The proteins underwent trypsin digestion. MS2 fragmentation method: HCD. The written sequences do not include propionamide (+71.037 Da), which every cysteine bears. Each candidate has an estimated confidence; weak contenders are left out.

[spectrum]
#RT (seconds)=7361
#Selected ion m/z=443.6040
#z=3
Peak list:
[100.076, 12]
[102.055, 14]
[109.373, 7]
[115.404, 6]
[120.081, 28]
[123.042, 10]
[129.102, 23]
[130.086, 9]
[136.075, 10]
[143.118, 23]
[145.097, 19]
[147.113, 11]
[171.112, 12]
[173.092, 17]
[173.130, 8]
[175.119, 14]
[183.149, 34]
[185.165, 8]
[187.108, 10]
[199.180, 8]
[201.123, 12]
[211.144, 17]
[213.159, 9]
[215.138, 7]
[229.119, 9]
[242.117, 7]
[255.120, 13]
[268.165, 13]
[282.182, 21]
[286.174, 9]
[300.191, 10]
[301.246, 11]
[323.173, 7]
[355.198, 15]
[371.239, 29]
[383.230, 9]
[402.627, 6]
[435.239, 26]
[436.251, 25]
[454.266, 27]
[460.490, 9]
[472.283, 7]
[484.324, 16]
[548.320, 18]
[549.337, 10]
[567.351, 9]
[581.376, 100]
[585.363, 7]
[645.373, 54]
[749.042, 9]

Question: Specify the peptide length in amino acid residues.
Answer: The peptide has 12 residues.

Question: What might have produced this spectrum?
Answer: ATLSVIVPILM[Oxidation]R
Probability correct: 99%

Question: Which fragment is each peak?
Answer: {"y1": 175.119, "y3": 435.239, "y4": 548.320, "y5": 645.373, "b2": 173.092, "b3": 286.174, "b5": 472.283, "b6": 585.363, "y3-CH4SO": 371.239, "y4-CH4SO": 484.324, "y5-CH4SO": 581.376, "b3-H2O": 268.165, "b4-H2O": 355.198, "b5-H2O": 454.266, "b6-H2O": 567.351, "a2": 145.097, "int(LSV-H2O)": 282.182, "int(LSV)": 300.191}

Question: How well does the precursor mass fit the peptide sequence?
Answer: A theoretical m/z of 443.6039 puts the error at +0.3 ppm.

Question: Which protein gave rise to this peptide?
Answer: ABC transporter domain-containing protein (PANT1444_LOCUS2851, A0A7S0E2B6, Phaeocystis antarctica), residues 240 to 251 (other genes whose proteins hold it: 1).